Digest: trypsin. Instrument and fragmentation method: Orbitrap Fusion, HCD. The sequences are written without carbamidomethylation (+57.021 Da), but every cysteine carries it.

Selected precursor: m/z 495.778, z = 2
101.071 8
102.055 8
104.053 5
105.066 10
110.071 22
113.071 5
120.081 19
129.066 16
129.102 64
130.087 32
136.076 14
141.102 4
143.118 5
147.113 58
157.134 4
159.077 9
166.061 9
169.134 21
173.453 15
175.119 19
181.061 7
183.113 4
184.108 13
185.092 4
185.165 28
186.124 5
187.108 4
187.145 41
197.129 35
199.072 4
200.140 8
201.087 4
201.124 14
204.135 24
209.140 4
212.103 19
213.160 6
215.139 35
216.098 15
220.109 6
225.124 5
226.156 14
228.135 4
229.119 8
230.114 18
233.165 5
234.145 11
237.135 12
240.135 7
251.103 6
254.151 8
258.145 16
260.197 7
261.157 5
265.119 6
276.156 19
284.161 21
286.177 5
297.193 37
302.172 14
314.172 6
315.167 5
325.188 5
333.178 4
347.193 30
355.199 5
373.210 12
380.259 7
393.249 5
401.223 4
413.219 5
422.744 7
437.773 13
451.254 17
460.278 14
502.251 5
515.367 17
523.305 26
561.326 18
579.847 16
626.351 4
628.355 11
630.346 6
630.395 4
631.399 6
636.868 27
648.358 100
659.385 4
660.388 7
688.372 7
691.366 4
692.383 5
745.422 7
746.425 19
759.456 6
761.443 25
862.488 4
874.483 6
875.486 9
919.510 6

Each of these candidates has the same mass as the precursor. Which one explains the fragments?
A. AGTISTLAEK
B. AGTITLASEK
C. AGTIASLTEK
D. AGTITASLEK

Choose A, AGTISTLAEK.

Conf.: confident
Ion assignments:
648.358,y6
129.102,y1-H2O
147.113,y1
130.087,y1-NH3
347.193,y3
761.443,y7
284.161,int. TIS-H2O
212.103,b3-H2O
276.156,y2
561.326,y5
230.114,b3
451.254,y9-H2O²⁺
258.145,y2-H2O
129.066,b2
460.278,y4
302.172,int. TIS
373.210,int. STLA
102.055,imm(E)
101.071,a2
422.744,y8-H2O²⁺
630.346,y6-H2O
314.172,int. LAE
919.510,y9
325.188,b4-H2O
286.177,int. TLA
862.488,y8
626.351,b7-H2O